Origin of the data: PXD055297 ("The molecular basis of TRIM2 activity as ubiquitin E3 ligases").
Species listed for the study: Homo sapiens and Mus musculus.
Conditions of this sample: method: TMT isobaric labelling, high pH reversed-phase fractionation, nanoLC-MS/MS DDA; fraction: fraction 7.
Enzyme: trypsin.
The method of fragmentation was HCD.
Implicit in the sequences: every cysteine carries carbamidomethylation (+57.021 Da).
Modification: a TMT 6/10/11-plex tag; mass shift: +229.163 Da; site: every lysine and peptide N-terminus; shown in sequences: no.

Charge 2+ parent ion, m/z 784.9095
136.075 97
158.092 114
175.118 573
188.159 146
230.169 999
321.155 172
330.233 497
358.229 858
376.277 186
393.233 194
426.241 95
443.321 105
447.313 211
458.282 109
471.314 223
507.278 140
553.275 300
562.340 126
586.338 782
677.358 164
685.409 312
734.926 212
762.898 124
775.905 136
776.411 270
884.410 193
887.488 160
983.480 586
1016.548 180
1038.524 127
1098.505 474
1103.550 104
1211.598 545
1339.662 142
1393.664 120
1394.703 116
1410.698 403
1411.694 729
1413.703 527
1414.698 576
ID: QIDVTTESQYR 0.99
Mods: only the fixed ones
Molecular formula: C64[13C]4H110N17[15N]O24
Monoisotopic mass: 1567.8045 Da
Precursor mass error: -0.0 ppm
Matched intensity: 60%
Bonds covered: 6 of 10
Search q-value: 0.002
Source protein: Mitotic spindle assembly checkpoint protein MAD1 (Mad1l1, Q9WTX8)
Location: 639-649
Organism: Mus musculus
Termini: one end was not made by the enzyme
Order not shown by the fragments: T5-E7, S8-Y10
Annotation: 175.118 (y1), 553.275 (y4), 884.410 (y7), 983.480 (y8), 1098.505 (y9), 1211.598 (y10), 358.229 (b1), 471.314 (b2), 586.338 (b3), 685.409 (b4), 1016.548 (b7), 1394.703 (b10), 158.092 (y1-NH3), 321.155 (y2-NH3), 330.233 (a1), 443.321 (a2), 775.905 (parent-H2O++), 136.075 (imm Y), 230.169 (cleaved tag)